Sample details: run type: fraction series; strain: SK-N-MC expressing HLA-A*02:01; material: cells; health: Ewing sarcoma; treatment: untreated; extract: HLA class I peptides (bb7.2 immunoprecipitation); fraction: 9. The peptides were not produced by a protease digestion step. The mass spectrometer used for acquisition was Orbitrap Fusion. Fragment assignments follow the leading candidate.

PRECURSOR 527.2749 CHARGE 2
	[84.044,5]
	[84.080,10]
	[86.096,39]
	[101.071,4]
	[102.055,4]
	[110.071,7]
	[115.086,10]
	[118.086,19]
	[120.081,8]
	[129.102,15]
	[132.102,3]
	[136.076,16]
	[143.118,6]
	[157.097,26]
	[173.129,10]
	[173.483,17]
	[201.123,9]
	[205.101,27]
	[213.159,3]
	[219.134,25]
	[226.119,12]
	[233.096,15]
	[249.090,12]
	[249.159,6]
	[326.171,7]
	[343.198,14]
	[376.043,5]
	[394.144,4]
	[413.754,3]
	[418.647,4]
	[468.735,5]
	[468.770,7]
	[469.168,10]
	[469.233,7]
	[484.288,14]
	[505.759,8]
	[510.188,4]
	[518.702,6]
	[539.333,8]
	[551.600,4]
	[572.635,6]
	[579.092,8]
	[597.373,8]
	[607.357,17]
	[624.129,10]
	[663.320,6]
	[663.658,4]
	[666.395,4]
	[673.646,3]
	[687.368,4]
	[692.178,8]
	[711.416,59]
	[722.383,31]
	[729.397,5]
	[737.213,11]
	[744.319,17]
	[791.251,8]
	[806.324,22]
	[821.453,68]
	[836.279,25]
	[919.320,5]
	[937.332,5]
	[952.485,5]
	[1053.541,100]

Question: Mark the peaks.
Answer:
mz,ion
118.09,y1 +V
607.36,y5
722.38,y6 +D
821.45,y7 +V
952.49,y8 +M
233.10,b2 +TM
468.74,b8²⁺
213.16,y2-H2O
205.10,a2
1053.54,precursor
86.10,Imm-L/I
136.08,Imm-Y

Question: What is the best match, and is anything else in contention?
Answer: TMVDGRYLV, probability 99%

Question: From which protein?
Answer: E3 ubiquitin-protein ligase TRIM56 (TRIM56, Q9BRZ2), residues 729 to 737.